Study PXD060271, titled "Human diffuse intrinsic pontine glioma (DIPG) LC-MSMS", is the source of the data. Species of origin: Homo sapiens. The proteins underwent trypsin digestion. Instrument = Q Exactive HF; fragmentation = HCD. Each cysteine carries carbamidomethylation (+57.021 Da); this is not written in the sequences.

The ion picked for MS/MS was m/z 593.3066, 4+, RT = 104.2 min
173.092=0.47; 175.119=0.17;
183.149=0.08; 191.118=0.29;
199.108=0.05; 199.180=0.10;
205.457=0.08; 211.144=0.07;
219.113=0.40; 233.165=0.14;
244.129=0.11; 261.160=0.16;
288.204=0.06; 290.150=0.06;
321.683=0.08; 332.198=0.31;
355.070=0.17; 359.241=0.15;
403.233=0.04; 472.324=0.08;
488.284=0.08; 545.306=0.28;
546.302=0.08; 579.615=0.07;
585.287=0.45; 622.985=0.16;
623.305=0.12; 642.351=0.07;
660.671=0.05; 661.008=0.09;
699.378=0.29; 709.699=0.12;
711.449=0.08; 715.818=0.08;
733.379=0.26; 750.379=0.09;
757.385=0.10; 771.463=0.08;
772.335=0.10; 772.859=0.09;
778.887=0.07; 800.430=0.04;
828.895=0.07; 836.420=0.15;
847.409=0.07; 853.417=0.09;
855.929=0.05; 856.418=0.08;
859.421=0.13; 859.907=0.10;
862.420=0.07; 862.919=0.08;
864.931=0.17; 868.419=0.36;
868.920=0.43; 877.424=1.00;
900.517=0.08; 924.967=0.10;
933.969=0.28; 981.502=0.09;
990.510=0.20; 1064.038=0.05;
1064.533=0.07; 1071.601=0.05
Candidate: TAAFLLPILSQIYSDGPGEALR with a calcium ion in place of two protons (+37.947 Da) (unlocalised) (90%)
Taxon: Homo sapiens | Measured neutral mass: 2369.197 Da
Annotated peaks: 175.119 -> y1; 288.204 -> y2; 359.241 -> y3; 488.284 -> y4; 545.306 -> y5; 642.351 -> y6; 321.683 -> y6²⁺; 699.378 -> y7; 715.818 -> y13²⁺; 828.895 -> y15²⁺; 877.424 -> y16²⁺; 933.969 -> y17²⁺; 990.510 -> y18²⁺; 1064.038 -> y19²⁺; 173.092 -> b2; 244.129 -> b3; 868.419 -> y16-H2O²⁺; 868.920 -> y16-NH3²⁺; 924.967 -> y17-H2O²⁺; 981.502 -> y18-H2O²⁺; 183.149 -> internal-LP-CO; 191.118 -> internal-AF-CO; 211.144 -> internal-LP; 219.113 -> internal-AF; 233.165 -> internal-FL-CO; 261.160 -> internal-FL; 290.150 -> internal-AAF; 332.198 -> internal-AFL; 403.233 -> internal-AAFL; 1064.533 -> y19²⁺+i